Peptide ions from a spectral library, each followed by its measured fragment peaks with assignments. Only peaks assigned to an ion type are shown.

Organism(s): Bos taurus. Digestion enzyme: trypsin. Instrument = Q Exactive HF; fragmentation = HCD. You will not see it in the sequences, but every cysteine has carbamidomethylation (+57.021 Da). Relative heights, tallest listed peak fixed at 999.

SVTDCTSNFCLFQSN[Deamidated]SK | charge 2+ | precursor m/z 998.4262
129.101 149 y1-18
147.113 212 y1
159.113 999 a2
187.108 766 b2
217.083 156 internal TD
234.145 890 y2
349.171 351 y3
377.110 138 internal TDC
436.202 720 y4
546.252 187 y5-18
547.243 186 y5-17
564.261 497 y5
711.330 680 y6
824.418 326 y7
984.441 646 y8
1012.408 153 b9
1131.506 381 y9
1245.556 308 y10
1332.583 631 y11
1433.645 366 y12
1593.673 134 y13
Probability correct: 0.99

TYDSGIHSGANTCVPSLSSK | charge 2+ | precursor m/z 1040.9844
110.070 114 imm. H
234.146 95 y2
237.124 85 a2
321.177 203 y3
385.205 79 internal PSLS
524.198 81 b5
600.327 95 y6-18
618.344 999 y6
713.839 73 y14-18^2
717.410 85 y7
722.843 203 y14^2
774.340 91 b7
851.418 71 y17^2
861.367 137 b8
908.926 72 y18^2
989.424 71 b10
1031.967 155 parent-18^2
1032.469 225 parent-17^2
1220.586 135 y12
1307.638 218 y13
1364.553 123 b13
1444.691 184 y14
1446.615 67 b14-17
1463.630 353 b14
Probability correct: 0.99

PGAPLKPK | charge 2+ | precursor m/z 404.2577
127.087 112 a2
129.102 758 y1-18
130.087 153 y1-17
147.113 391 y1
155.082 999 b2
169.097 96 internal AP
183.149 259 internal PL-28
198.123 132 a3
211.144 310 internal PL
226.121 866 b3
226.157 227 y2-18
242.187 142 internal LK
244.165 809 y2
291.702 117 y5^2
323.175 136 b4
339.202 103 internal GAPL
339.241 676 internal PLK
372.262 187 y3
408.262 80 a5
436.250 92 b5
564.349 130 b6
582.395 677 y5
653.432 177 y6
710.453 769 y7
Probability correct: 0.99

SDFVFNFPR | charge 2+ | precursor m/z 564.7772
120.081 723 imm. F
175.072 66 a2
175.119 141 y1
203.066 196 b2
219.149 192 internal FV-28
247.146 44 internal FV
255.145 145 y2-17
262.121 58 internal FN
272.172 104 y2
350.134 207 b3
402.213 40 y3-17
419.240 89 y3
516.257 39 y4-17
533.285 170 y4
663.327 45 y5-17
680.348 999 y5
779.418 411 y6
926.486 192 y7
Probability correct: 0.99